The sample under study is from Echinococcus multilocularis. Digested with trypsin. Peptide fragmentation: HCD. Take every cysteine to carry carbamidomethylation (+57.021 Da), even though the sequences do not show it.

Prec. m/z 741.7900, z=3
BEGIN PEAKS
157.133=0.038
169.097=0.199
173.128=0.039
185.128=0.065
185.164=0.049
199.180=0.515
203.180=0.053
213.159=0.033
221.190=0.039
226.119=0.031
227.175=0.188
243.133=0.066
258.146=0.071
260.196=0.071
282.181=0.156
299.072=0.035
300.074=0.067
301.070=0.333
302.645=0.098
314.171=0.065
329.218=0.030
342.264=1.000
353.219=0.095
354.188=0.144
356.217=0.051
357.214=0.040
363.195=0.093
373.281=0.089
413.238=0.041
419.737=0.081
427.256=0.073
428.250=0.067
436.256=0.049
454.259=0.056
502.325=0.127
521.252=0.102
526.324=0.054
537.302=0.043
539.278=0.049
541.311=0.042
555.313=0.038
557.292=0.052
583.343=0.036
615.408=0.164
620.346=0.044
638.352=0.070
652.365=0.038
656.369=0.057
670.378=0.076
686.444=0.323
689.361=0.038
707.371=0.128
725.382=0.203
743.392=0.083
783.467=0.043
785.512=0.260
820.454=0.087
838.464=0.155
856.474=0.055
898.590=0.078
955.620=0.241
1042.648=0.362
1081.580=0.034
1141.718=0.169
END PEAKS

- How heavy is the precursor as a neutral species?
  2222.348 Da [(m/z − 1.00728) × 3].

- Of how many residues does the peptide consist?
  Number of residues: 22.

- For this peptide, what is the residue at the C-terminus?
  Lysine (K)

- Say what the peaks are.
  a2 = 199.180; b2 = 227.175; internal SGL = 258.146; y2 = 260.196; internal IPA = 282.181; internal AIE = 314.171; internal PAIA = 353.219; internal IEL = 356.217; internal AIAT = 357.214; y3 = 373.281; internal VAIE = 413.238; internal AIEL = 427.256; y4 = 502.325; internal PAIATT = 555.313; y5 = 615.408; y6 = 686.444; y7 = 785.512; y8 = 898.590; y9 = 955.620; y10 = 1042.648; y11 = 1141.718

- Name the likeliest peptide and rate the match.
  IIPAIATTTSIVSGLVAIELLK (confidence 0.99)

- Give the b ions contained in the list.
  b2.

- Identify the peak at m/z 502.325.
  The peak at m/z 502.325 comes from y4, that is, the last 4 residues (ELLK), charge 1+.

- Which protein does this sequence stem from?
  E1 ubiquitin-activating enzyme (EmuJ_000711500, A0A068Y8K3), residues 916 to 937.

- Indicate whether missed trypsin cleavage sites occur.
  None.